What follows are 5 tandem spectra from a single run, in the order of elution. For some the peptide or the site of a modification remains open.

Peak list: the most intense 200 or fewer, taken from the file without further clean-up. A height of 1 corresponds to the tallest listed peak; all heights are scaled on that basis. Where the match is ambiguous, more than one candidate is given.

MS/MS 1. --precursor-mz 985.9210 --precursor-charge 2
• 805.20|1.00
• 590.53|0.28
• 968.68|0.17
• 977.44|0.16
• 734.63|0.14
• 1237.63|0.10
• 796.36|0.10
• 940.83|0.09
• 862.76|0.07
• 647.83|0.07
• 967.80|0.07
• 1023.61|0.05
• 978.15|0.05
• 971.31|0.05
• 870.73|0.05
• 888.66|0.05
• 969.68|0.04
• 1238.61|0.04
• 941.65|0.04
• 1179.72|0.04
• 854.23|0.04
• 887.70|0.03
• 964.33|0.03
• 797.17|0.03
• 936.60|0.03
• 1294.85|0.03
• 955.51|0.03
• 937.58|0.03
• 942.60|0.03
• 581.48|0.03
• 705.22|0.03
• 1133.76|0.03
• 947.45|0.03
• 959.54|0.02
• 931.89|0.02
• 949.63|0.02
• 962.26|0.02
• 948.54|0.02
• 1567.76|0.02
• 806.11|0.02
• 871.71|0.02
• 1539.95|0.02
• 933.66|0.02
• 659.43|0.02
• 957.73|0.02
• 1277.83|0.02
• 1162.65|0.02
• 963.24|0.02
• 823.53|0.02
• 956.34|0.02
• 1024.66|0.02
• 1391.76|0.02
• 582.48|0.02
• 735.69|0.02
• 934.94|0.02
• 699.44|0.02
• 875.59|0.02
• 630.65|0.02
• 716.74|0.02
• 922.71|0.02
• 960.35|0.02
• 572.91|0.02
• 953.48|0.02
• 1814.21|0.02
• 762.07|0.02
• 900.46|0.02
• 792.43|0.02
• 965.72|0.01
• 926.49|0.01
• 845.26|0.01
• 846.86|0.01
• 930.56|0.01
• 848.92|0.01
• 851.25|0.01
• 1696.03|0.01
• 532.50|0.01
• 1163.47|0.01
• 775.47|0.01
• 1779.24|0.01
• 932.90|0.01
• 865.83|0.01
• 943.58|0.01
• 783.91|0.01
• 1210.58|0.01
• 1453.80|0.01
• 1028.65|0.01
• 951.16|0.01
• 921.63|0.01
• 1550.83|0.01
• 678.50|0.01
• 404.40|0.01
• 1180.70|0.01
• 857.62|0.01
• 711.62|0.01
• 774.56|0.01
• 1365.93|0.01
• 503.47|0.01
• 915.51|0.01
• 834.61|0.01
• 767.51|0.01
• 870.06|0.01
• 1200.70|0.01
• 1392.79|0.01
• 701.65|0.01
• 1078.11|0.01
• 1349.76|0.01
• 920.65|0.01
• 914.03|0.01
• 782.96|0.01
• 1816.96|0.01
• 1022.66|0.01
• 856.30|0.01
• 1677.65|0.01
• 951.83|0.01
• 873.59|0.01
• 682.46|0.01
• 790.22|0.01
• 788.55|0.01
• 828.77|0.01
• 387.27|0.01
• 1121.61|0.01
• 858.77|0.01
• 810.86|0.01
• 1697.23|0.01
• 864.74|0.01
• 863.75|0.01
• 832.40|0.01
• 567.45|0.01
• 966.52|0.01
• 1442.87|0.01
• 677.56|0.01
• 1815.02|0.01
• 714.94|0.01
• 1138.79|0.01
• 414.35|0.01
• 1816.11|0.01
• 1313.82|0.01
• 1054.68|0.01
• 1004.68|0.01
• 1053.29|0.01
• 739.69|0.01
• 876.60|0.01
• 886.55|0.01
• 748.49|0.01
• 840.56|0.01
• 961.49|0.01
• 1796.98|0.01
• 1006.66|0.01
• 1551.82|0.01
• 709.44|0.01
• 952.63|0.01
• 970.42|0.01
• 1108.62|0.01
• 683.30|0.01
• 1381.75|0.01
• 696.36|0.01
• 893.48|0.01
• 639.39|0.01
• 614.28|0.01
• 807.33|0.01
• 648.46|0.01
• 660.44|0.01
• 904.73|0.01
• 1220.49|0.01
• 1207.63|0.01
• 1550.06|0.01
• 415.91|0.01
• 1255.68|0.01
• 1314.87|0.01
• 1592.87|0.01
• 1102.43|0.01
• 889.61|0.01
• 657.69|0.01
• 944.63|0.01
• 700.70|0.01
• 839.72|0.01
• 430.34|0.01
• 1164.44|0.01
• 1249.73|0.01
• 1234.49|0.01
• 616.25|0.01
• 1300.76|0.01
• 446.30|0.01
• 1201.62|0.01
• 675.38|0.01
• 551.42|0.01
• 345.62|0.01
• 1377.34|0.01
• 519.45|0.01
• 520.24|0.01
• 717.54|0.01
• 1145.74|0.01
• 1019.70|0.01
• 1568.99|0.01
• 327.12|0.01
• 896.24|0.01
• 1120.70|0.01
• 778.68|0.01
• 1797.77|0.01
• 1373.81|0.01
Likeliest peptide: SC[+57.0215]DSLNN[+0.9840]RC[+57.0215]EGSSVQTR (prob. 90%) or SC[+57.0215]DSLN[+0.9840]NRC[+57.0215]EGSSVQTR (prob. 5%)
Same sequence; the site is what is uncertain.
Formula: C73H123N27O33S2 | Error: +2.9 ppm | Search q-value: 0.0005 | Protein's organism: Homo sapiens
Matched peaks (first sequence):
  805.20 y14++
  590.53 y5
  734.63 y7
  1237.63 b10
  796.36 y14-H2O++
  862.76 y15++
  1023.61 y9
  1238.61 b10 13C
  1179.72 y10
  1294.85 y11
  581.48 y10-H2O++
  705.22 y12++
  948.54 b8
  1567.76 b14
  933.66 y16-H2O++
  1024.66 y9 13C
  735.69 y7 13C
  1180.70 y10 13C

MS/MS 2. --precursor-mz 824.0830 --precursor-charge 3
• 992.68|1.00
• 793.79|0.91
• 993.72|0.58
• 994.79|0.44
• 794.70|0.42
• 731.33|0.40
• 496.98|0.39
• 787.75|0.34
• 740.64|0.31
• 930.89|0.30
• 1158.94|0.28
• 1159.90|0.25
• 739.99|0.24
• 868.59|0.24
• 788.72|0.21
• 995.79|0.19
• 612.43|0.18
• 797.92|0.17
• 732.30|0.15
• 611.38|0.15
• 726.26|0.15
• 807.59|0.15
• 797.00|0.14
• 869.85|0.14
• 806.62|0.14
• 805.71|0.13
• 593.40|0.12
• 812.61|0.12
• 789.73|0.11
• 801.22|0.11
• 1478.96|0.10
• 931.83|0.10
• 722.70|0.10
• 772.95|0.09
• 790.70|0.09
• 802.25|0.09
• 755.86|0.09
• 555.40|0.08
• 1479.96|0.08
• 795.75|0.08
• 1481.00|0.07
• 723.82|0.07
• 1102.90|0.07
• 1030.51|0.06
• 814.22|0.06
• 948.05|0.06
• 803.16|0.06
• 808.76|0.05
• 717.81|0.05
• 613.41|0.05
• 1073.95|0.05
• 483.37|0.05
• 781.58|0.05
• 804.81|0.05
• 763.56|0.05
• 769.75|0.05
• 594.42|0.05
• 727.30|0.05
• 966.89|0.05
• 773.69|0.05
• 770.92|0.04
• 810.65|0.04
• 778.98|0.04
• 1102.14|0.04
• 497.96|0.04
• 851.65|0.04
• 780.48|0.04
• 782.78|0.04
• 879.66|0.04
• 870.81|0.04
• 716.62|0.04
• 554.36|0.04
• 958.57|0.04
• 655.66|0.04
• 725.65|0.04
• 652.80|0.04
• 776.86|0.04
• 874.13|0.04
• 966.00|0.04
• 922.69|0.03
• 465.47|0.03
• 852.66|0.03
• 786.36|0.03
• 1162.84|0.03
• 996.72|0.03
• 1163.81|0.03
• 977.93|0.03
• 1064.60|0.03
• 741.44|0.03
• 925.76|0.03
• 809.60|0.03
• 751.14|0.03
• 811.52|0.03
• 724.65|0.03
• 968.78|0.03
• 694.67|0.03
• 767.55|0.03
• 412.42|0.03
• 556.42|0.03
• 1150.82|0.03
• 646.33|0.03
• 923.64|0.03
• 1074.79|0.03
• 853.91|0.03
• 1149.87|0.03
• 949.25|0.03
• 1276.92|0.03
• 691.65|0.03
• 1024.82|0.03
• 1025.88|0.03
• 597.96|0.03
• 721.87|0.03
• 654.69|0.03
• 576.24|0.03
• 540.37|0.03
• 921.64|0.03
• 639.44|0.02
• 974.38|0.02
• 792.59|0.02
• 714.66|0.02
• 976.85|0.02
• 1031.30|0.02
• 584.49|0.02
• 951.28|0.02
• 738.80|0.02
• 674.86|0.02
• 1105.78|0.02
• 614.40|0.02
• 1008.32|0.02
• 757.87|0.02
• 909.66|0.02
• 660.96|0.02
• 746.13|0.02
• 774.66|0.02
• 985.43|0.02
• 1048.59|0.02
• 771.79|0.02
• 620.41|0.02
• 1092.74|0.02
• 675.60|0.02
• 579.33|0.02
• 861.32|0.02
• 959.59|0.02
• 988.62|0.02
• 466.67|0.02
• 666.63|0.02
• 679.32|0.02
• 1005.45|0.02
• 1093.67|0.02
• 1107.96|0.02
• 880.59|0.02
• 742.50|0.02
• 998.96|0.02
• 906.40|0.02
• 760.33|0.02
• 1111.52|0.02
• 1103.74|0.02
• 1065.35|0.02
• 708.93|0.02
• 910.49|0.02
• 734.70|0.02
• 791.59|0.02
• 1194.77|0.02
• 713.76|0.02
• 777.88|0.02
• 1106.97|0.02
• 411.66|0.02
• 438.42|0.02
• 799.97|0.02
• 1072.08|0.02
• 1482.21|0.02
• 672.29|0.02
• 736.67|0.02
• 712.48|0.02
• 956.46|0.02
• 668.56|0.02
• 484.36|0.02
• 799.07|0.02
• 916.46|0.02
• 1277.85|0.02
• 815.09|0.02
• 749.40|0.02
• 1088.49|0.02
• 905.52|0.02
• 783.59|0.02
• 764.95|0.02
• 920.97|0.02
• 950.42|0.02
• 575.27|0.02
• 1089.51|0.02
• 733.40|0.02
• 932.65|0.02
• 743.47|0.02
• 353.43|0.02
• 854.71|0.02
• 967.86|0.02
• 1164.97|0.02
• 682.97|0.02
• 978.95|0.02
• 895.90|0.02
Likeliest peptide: GPP[+15.9949]GSAGAP[+15.9949]GKDGLNGLP[+15.9949]GPIGP[+15.9949]P[+15.9949]GPR (prob. 35%) or GPP[+15.9949]GSAGAP[+15.9949]GKDGLNGLP[+15.9949]GPIGPP[+15.9949]GP[+15.9949]R (prob. 35%)
Same sequence; the site is what is uncertain.
Matched peaks (first sequence):
  992.68 y10
  993.72 y10 13C
  731.33 b17-H2O++ or b17-NH3++
  496.98 y10++
  787.75 b18-H2O++
  930.89 y19++
  1158.94 y25++
  739.99 b17++
  612.43 y6
  611.38 b8
  593.40 b8-H2O
  1478.96 b17
  555.40 y5
  1479.96 b17 13C
  613.41 y6 13C
  483.37 b6
  556.42 y5 13C
  540.37 b7
  1105.78 y11
  909.66 b11
  1106.97 y11 13C
  484.36 b6 13C

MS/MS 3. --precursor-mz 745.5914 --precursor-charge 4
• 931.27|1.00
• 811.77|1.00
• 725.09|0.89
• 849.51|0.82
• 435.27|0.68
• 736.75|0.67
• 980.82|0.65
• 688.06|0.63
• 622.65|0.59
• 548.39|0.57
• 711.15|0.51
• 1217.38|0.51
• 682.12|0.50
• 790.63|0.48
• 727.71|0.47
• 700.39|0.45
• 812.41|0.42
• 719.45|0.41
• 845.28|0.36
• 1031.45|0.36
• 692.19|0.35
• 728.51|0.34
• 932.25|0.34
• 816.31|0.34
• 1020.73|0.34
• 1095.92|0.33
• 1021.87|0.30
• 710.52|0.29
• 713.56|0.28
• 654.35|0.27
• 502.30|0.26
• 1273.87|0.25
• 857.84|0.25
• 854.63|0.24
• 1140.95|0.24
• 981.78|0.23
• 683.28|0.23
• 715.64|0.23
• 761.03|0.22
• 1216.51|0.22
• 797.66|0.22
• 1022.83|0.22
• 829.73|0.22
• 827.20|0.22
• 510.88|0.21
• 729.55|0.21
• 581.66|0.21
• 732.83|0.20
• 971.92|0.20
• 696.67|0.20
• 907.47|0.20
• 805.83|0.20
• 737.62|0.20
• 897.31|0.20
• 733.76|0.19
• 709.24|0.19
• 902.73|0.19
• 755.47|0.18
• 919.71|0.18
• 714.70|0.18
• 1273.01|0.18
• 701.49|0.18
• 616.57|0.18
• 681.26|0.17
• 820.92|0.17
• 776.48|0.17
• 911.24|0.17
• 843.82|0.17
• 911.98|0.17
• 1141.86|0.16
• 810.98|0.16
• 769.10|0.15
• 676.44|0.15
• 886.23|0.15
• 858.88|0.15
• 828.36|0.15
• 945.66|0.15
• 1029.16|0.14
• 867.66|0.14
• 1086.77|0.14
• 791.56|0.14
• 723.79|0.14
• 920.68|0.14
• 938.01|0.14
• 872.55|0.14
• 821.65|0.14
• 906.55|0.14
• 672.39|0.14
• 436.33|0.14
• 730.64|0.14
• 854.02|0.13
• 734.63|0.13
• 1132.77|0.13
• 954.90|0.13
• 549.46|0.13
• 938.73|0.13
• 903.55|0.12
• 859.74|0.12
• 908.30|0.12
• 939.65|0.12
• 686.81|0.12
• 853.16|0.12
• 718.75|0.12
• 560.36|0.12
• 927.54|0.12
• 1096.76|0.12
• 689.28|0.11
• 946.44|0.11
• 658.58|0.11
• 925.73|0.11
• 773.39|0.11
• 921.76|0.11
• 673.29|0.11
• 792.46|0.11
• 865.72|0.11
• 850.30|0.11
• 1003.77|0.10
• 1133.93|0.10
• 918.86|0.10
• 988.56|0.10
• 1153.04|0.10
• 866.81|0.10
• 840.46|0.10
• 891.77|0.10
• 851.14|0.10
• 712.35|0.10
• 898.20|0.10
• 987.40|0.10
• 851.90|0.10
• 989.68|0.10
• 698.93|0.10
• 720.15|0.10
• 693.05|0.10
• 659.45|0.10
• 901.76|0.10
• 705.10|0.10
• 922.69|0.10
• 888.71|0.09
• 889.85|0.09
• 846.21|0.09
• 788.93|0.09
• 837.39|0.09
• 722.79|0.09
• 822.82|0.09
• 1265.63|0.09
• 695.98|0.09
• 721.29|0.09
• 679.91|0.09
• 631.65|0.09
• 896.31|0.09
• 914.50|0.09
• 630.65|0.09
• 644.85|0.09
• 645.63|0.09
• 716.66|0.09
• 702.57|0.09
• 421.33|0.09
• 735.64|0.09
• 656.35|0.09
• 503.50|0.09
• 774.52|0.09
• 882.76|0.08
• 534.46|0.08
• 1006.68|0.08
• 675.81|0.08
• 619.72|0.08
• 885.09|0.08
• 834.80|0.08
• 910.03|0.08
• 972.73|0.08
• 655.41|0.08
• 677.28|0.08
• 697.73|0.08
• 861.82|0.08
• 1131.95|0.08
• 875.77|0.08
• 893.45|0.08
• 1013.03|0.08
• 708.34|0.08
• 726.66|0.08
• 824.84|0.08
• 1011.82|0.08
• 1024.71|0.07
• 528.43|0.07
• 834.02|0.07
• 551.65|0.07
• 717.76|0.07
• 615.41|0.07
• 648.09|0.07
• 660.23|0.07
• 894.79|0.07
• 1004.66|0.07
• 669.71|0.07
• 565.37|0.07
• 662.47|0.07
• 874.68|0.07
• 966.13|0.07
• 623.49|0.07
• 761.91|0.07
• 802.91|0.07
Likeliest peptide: LC[+57.0215]NNPTPQFGGKDC[+57.0215]VGDVTENQIC[+71.0371]NK (prob. 70%)
Matched peaks:
  931.27 b17++
  435.27 y3
  980.82 b18++
  548.39 y4
  790.63 y6
  700.39 b6
  845.28 b15++
  1031.45 b19++
  1020.73 y8
  1095.92 b20++
  502.30 b4
  715.64 b13++
  701.49 b6 13C
  676.44 y5
  791.56 y6 13C
  436.33 y3 13C
  549.46 y4 13C
  503.50 b4 13C
  677.28 y5 13C

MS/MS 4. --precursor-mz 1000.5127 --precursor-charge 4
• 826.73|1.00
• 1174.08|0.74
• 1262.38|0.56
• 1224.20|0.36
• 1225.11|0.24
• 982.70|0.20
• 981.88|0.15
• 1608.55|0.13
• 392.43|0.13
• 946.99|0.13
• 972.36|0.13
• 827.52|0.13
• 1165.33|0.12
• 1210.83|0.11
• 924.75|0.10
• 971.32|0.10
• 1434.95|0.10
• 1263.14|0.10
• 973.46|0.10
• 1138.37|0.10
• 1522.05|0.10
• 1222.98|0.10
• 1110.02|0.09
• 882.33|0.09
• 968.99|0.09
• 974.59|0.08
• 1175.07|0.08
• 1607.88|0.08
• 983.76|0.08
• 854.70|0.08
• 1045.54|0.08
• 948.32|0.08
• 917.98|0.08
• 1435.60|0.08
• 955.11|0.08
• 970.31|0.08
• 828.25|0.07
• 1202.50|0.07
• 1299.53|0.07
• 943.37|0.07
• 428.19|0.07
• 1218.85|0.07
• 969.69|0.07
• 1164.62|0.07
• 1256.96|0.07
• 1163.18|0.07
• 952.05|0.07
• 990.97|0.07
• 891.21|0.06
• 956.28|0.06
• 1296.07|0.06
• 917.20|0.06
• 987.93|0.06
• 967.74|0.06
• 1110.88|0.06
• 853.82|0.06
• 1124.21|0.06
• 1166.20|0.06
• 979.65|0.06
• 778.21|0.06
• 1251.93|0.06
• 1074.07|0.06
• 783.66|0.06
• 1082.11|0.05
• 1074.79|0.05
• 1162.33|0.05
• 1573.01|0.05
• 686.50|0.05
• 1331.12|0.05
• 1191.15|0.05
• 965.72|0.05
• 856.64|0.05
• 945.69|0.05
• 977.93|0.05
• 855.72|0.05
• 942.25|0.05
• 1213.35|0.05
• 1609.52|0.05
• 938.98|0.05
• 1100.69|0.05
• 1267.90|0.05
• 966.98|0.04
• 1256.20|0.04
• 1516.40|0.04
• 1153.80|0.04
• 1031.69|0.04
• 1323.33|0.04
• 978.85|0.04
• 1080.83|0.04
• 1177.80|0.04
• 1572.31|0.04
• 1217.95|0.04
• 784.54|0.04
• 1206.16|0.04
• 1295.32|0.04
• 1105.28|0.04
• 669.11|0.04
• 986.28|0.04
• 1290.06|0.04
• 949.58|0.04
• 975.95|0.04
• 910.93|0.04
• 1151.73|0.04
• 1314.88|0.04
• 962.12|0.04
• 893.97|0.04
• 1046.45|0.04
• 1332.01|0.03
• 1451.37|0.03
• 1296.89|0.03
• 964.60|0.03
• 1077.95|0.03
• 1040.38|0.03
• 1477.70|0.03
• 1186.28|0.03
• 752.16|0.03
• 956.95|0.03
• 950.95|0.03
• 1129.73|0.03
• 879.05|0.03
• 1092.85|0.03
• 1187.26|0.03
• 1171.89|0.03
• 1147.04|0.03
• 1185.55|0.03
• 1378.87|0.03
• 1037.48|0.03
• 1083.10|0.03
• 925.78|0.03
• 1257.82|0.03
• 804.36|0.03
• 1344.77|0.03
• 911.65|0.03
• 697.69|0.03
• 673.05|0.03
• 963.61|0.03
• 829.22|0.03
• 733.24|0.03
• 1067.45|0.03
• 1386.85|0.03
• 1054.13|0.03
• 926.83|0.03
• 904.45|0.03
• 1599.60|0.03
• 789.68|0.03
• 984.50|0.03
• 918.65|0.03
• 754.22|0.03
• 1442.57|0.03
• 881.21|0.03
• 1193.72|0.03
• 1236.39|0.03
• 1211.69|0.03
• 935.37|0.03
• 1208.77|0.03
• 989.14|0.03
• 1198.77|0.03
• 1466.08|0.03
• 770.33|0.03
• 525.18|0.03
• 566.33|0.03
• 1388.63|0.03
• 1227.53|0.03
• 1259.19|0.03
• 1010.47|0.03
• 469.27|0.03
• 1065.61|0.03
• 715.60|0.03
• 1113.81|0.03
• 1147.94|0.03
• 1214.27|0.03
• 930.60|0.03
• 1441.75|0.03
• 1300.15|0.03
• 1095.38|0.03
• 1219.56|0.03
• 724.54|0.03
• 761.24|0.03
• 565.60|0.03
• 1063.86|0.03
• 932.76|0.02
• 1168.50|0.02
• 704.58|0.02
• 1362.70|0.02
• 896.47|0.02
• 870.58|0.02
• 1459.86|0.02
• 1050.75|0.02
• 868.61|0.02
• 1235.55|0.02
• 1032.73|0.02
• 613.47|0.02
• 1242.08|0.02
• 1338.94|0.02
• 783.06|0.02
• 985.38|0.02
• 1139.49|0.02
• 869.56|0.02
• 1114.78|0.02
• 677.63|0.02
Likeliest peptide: RAQQEQLLLQKQLQQQQQQP[+15.9949]PSQLC[+57.0215]TAPASSHER (prob. 15%) or RAQQEQLLLQKQLQQQQQQPP[+15.9949]SQLC[+57.0215]TAPASSHER (prob. 15%)
Same sequence; the site is what is uncertain.
Matched peaks (first sequence):
  1174.08 b19++
  981.88 b16++
  392.43 y7++
  924.75 b23+++
  1110.02 b18++
  854.70 b7 or y8
  1045.54 b17++
  1208.77 b10

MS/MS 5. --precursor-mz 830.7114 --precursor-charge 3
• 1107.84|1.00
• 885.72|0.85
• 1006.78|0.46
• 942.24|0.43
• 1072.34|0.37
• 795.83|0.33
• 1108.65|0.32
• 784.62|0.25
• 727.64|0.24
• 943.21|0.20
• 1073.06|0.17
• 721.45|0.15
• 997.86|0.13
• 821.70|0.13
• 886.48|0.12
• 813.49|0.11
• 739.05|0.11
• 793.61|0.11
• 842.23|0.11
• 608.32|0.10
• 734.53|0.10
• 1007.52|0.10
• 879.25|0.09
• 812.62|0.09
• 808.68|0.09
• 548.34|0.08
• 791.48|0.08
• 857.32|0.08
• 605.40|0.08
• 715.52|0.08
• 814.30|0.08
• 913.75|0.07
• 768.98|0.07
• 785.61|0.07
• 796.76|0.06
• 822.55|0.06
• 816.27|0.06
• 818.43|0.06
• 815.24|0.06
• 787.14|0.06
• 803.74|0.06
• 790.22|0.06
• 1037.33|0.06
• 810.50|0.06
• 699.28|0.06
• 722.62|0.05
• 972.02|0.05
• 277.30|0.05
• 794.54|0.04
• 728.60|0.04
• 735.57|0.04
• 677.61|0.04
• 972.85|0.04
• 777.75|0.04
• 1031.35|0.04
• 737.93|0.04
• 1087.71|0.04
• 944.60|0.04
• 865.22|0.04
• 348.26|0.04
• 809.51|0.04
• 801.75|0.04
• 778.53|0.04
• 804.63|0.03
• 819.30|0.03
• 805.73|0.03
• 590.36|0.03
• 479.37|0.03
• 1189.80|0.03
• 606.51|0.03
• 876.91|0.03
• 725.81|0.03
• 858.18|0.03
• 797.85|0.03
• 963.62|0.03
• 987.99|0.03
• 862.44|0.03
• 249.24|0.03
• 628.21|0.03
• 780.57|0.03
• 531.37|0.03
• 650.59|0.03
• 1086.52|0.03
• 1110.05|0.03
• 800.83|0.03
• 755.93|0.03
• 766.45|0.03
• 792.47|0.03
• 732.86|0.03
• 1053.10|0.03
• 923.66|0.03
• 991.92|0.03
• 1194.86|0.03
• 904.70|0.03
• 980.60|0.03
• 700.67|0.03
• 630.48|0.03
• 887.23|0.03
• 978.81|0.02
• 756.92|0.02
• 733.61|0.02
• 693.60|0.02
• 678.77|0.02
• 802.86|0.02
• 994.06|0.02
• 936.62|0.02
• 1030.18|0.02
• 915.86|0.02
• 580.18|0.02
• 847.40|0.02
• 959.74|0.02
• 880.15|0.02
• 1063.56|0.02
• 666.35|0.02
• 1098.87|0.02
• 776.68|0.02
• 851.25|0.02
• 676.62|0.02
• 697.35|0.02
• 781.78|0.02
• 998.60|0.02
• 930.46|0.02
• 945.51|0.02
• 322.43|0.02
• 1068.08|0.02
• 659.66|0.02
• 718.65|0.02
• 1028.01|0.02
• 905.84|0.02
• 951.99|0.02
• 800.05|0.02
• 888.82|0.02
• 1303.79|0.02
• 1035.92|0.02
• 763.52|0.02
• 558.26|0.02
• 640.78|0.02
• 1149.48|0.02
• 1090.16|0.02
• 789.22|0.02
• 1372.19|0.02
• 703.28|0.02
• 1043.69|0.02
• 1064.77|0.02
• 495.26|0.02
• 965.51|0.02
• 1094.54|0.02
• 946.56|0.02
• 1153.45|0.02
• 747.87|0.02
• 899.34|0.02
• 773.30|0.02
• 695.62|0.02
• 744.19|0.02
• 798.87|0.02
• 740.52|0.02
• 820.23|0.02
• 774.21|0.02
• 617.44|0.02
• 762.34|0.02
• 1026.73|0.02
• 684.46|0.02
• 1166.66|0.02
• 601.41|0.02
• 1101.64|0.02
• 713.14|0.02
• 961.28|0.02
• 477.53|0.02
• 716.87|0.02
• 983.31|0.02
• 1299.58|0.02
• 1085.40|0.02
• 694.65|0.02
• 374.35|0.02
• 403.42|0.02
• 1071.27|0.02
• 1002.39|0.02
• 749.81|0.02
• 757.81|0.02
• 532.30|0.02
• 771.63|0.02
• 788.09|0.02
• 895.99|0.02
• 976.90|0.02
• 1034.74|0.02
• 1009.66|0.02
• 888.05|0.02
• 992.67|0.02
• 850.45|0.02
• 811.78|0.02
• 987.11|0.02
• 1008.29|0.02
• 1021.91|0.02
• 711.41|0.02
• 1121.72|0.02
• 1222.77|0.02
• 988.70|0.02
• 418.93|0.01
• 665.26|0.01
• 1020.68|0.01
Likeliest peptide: IYAMEISDNPGEHELGEPE[+57.0215]FR (prob. 35%) or IYAMEISDNPGEHELGE[+57.0215]PEFR (prob. 20%) or IYAMEISDNPGEH[+57.0215]ELGEPEFR (prob. 5%) or IYAMEISDNPGE[+57.0215]HELGEPEFR (prob. 5%)
Same sequence; the site is what is uncertain.
Matched peaks (first sequence):
  1107.84 y19++
  885.72 y15++
  1006.78 y17++
  942.24 y16++
  1072.34 y18++
  784.62 y13++
  727.64 y12++
  721.45 b6
  997.86 y17-H2O++ or y17-NH3++
  739.05 y19+++
  842.23 y14++
  608.32 b5
  734.53 y5
  879.25 b16++
  808.68 b7
  791.48 y6
  605.40 y4
  722.62 b6 13C
  277.30 b2
  735.57 y5 13C
  348.26 b3
  809.51 b7 13C
  479.37 b4
  606.51 y4 13C
  792.47 y6 13C
  923.66 b8
  904.70 y7
  322.43 y2

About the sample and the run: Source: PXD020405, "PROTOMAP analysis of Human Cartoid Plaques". Organism: Homo sapiens. The study compares the proteome of ruptured (ulcerated) regions of human carotid atherosclerotic plaques with stable plaque tissue from the same specimens, using the PROTOMAP approach. The sample: material: carotid atherosclerotic plaque tissue; clinical group: carotid atherosclerosis; method: SDS-PAGE in-gel tryptic digest, label-free LC-MS/MS; fraction: gel band 3. The proteins had been digested by trypsin. Dissociation method: CID. MS2 resolution: low (0.5 m/z tolerance).